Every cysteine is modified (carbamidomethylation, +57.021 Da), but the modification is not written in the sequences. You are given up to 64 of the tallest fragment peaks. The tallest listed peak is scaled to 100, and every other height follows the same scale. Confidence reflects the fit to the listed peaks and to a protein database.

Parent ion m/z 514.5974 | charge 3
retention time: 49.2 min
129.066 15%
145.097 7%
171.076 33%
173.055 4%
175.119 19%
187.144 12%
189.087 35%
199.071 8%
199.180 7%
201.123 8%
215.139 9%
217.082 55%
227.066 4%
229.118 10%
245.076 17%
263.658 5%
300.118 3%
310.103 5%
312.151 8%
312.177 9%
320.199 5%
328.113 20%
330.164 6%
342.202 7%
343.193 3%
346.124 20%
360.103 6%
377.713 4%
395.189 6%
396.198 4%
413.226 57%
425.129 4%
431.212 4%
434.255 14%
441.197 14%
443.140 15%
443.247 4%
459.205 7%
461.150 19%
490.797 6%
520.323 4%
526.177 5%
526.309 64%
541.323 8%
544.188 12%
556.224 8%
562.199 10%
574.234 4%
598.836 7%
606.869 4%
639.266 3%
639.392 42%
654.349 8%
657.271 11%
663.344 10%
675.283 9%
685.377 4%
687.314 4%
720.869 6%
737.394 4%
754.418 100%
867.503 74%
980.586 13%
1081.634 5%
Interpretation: TDEDTIIDIITHR
Probability correct: 0.99
Other possibilities: none in contention
Theoretical neutral mass: 1540.7733 Da; Error: -1.9 ppm; Bond coverage: 12 of 12; Source protein: Annexin A6 (ANXA6, P08133); Location: 381-393; Taxon: Homo sapiens
Explained peaks: y1 (175.119), int. TI-CO (187.144), a2 (189.087), b2-H2O (199.071), int. ID-CO (201.123), int. TI (215.139), b2 (217.082), int. DE-H2O (227.066), int. ID (229.118), int. DE (245.076), y4²⁺ (263.658), y2 (312.177), y5²⁺ (320.199), b3-H2O (328.113), int. DTI (330.164), int. IID (342.202), b3 (346.124), int. DED (360.103), y6²⁺ (377.713), y3-NH3 (396.198), y3 (413.226), y7²⁺ (434.255), b4-H2O (443.140), int. DTII (443.247), int. EDTI (459.205), b4 (461.150), y8²⁺ (490.797), y4 (526.309), y9²⁺ (541.323), b5-H2O (544.188), b5 (562.199), y10²⁺ (598.836), y5 (639.392), y11-H2O²⁺ (654.349), b6-H2O (657.271), b6 (675.283), y12²⁺ (720.869), y6-NH3 (737.394), y6 (754.418), y7 (867.503), y8 (980.586), y9 (1081.634)

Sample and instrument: Organism of origin: Homo sapiens. Fragmentation was done with HCD.